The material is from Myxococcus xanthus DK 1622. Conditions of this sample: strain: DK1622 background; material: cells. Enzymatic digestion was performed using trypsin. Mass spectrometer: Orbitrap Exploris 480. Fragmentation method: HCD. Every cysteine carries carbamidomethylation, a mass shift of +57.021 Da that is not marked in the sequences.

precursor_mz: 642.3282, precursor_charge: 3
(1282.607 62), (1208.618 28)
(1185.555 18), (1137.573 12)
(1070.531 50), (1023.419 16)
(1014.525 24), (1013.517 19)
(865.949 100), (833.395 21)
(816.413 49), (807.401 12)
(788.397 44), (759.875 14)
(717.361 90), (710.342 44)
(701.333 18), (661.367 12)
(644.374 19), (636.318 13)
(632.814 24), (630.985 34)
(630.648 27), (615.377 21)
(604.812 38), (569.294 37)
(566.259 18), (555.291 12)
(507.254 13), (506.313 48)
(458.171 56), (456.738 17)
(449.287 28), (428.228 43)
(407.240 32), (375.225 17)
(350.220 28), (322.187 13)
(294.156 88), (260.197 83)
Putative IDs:
1. GHVIVHPDGPQAPNMDLK: 99%
Mods: none; Formula: C84H133N25O25S; Monoisotopic mass: 1923.9625 Da; Share of listed intensity explained: 84%; Backbone bonds with an ion: 12 of 17; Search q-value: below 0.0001; Protein's organism: Myxococcus xanthus; Observed mass: 1923.963 Da; Residues the ladder does not order: G1-H2, P10-Q11, P13-M15, L17-K18
Ions assigned: 260.197 [y2]; 294.156 [b3]; 322.187 [b6++]; 350.220 [HVI internal]; 375.225 [y3]; 407.240 [b4]; 428.228 [b8++]; 449.287 [HVIV internal]; 456.738 [b9++]; 458.171 [PNMD internal]; 506.313 [b5]; 507.254 [y9++]; 566.259 [PDGPQA internal]; 569.294 [b11++]; 604.812 [b12++]; 701.333 [y13-H2O++]; 710.342 [y13++]; 717.361 [y6]; 759.875 [y14++]; 788.397 [y7]; 816.413 [y15++]; 833.395 [b16++]; 865.949 [y16++]; 1013.517 [y9]; 1070.531 [y10]; 1137.573 [b11]; 1185.555 [y11]; 1208.618 [b12]; 1282.607 [y12]